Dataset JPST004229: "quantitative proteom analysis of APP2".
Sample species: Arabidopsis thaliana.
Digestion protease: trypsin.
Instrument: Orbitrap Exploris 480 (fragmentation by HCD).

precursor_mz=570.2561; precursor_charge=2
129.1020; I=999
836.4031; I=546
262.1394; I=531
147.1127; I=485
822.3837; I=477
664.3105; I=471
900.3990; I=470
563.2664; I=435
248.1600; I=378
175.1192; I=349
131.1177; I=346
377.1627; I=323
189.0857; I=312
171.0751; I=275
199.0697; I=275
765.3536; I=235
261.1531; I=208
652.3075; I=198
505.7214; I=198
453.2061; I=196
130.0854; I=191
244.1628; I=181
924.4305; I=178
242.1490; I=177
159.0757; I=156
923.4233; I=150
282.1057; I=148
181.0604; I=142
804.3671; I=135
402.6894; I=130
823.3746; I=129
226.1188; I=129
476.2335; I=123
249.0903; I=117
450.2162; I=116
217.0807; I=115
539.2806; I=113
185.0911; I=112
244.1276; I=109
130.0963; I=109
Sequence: ESTGTTSVDDK (prob. 0.99)
PTMs: none; Mass error: -1.2 ppm; Share of listed intensity explained: 56%; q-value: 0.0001; Protein: DNA repair RAD52-like protein 1, mitochondrial (RAD52-1, Q9FVV7)
Peak identities: 129.1020 y1-H2O | 130.0854 y1-NH3 | 147.1127 y1 | 159.0757 int. TG | 189.0857 a2 | 199.0697 b2-H2O | 217.0807 b2 | 244.1276 y2-H2O | 262.1394 y2 | 377.1627 y3 | 402.6894 y8-H2O(2+) | 453.2061 y9-H2O(2+) | 476.2335 y4 | 563.2664 y5 | 664.3105 y6 | 765.3536 y7 | 804.3671 y8-H2O | 822.3837 y8 | 923.4233 y9